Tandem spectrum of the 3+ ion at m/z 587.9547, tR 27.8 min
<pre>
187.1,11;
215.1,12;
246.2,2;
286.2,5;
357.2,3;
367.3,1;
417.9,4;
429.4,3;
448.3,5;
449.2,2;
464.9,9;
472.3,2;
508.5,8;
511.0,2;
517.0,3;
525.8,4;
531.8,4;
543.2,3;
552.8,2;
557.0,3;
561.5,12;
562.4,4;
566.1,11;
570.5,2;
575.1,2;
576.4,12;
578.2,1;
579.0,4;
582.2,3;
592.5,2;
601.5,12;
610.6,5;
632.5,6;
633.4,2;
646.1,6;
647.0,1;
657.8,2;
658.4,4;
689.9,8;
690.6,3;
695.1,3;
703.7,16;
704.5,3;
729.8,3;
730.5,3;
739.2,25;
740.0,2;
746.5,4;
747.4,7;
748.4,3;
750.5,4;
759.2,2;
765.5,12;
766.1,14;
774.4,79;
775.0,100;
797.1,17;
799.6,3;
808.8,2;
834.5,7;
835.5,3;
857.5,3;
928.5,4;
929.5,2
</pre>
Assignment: DVAADAADKASDAIDSVK, probability 0.99
PTMs: none
Formula: C72H120N20O31
Theoretical neutral mass: 1760.8428 Da
Precursor error: -0.3 ppm
Measured neutral mass: 1760.842 Da
Order taken from the database: D1-V2, D8-K9, D15-S16, V17-K18
Interpreted peaks:
- a2, 187.1
- b2, 215.1
- y2, 246.2
- b3, 286.2
- b4, 357.2
- b9++, 429.4
- y4, 448.3
- y4 iso1, 449.2
- b10++, 464.9
- b5, 472.3
- b11++ or y10-H2O++, 508.5
- b6, 543.2
- y5, 561.5
- y5 iso1, 562.4
- b12++ or y11-H2O++, 566.1
- y11++, 575.1
- b13++ or y12-H2O++, 601.5
- y12++, 610.6
- y6, 632.5
- y6 iso1, 633.4
- b14++, 657.8
- y14++, 703.7
- y15++, 739.2
- y7, 747.4
- y7 iso1, 748.4
- y16-H2O++, 765.5
- y16++, 774.4
- y8, 834.5
- y8 iso1, 835.5
- b9, 857.5
- b10, 928.5
- b10 iso1, 929.5

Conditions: The sample under study is from Eubacterium limosum. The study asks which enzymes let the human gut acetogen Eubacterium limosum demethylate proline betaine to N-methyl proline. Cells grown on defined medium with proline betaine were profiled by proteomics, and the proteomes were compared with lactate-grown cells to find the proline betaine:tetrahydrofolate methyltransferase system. Sample details: strain: ATCC 8486; material: cells; medium: defined medium with 50 mM proline betaine; treatment: growth substrate proline betaine. Digestion enzyme: trypsin. Instrument for these spectra: Orbitrap Fusion. Low-resolution MS/MS; allow 0.5 m/z on fragment masses.